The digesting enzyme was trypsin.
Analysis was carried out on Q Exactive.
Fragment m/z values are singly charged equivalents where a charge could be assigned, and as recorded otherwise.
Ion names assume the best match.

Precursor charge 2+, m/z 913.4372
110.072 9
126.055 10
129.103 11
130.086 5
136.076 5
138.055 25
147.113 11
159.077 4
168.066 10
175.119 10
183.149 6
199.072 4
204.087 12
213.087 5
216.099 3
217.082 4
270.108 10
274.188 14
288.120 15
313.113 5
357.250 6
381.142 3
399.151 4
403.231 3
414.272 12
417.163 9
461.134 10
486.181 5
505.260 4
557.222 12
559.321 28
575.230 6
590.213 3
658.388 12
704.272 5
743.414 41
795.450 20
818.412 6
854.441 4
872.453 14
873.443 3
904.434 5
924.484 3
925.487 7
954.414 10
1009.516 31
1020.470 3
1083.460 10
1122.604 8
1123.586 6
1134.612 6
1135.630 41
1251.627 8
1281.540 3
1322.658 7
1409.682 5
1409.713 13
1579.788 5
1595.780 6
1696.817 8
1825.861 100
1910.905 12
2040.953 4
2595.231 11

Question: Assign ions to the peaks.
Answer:
  147.11 y1
  357.25 y3
  414.27 y4
  743.41 y7
  872.45 y8
  1009.52 y9
  505.26 y9++
  1122.60 y10
  1251.63 y11
  1409.71 y13
  1595.78 y15
  1696.82 y16
  288.12 b3
  417.16 b4
  575.23 b6
  704.27 b7
  954.41 b9
  1083.46 b10
  129.10 y1-H2O
  130.09 y1-NH3
  854.44 y8-H2O
  213.09 b2-H2O
  270.11 b3-H2O
  399.15 b4-H2O
  486.18 b5-H2O
  557.22 b6-H2O
  904.43 p-H2O++
  1825.86 p
  159.08 int(TG)
  199.07 int(ES-H2O)
  217.08 int(ES)
  110.07 imm(H)

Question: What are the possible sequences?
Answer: (+42.01)-STGESAELHEPTMGPIK (confidence 99%)

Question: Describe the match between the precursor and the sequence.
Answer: Error +1.9 ppm vs. calculated m/z 913.4355.